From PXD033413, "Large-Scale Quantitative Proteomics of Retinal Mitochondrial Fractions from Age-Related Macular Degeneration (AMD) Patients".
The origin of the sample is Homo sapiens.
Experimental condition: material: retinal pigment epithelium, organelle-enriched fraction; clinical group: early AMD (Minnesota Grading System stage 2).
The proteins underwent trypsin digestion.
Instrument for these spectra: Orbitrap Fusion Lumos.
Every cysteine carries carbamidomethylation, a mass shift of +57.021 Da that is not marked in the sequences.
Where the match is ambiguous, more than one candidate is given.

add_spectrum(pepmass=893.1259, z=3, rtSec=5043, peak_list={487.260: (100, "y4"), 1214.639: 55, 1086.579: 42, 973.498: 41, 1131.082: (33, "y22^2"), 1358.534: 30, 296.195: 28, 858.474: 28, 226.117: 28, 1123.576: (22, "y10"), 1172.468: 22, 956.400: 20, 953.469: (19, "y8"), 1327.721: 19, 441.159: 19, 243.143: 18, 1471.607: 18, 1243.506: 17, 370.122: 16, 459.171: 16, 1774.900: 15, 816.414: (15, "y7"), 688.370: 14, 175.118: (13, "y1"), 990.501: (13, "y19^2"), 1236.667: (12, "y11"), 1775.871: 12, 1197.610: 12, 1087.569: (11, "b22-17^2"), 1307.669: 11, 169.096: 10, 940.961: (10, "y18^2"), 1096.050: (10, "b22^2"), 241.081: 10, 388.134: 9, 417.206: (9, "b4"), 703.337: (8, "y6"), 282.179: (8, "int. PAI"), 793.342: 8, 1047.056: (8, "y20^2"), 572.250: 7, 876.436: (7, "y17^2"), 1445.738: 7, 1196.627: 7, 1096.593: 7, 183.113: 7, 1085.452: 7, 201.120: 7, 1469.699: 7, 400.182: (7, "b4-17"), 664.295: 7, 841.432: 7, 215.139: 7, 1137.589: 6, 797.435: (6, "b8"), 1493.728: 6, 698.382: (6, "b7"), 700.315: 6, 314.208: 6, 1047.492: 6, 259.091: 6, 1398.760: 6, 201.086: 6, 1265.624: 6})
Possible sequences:
1) SSNKPAIVEAGGMQALGLHLTDPSQR - probable, 90%
Chemical formula: C113H189N35O38S | Precursor mass error: -3.5 ppm | Cleavages seen: 12 of 25 | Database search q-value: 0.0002 | Neutral mass: 2676.356 Da